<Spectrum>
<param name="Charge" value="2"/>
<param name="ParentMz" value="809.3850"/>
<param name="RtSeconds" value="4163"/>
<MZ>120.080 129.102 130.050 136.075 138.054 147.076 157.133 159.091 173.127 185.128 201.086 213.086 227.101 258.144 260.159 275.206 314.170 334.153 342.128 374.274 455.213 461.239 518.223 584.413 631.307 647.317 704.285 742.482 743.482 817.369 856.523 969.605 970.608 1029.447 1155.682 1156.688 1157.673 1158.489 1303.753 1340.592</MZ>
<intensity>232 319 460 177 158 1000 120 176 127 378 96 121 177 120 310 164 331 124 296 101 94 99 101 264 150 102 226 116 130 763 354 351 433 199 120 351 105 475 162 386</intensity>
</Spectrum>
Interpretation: LPEYQGEPDEISIQ
Confidence: probable, 90%
Mods: none; Molecular formula: C71H108N16O27; Precursor error: -0.9 ppm; Share of listed intensity explained: 47%; Bond coverage: 6 of 13; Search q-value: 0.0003; From protein: Inosine triphosphate pyrophosphatase (ITPA, Q9BY32); Location: 42-55; Taxon: Homo sapiens; Order not shown by the fragments: L1-Q5, G6-E7, P8-D9, I11-S12
Fragment annotation:
y1: 147.076
y2: 260.159
b5: 631.307
b7: 817.369
b9: 1029.447
b10: 1158.489
y1-NH3: 130.050
b12-H2O: 1340.592
internal EPD: 342.128
internal PDEI: 455.213
internal PEYQ: 518.223
internal PEYQGE: 704.285
Y immonium: 136.075
Apparently also in the isolation window: IAEFWINGTPLVKK [z=2] - b2 185.128, y2 275.206, b3 314.170, y3 374.274, b4 461.239, y5 584.413, b5 647.317, y7 742.482, y8 856.523, y9 969.605, y10 1155.682

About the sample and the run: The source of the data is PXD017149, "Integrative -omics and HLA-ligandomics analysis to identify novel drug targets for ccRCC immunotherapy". Source species: Homo sapiens. The sample: material: tumor tissue; clinical group: clear cell renal cell carcinoma; extract: HLA class II peptides (Tü39 and L243 immunoprecipitation). Peptides analyzed as is, no protease digest. Instrument: LTQ Orbitrap (fragmentation by HCD).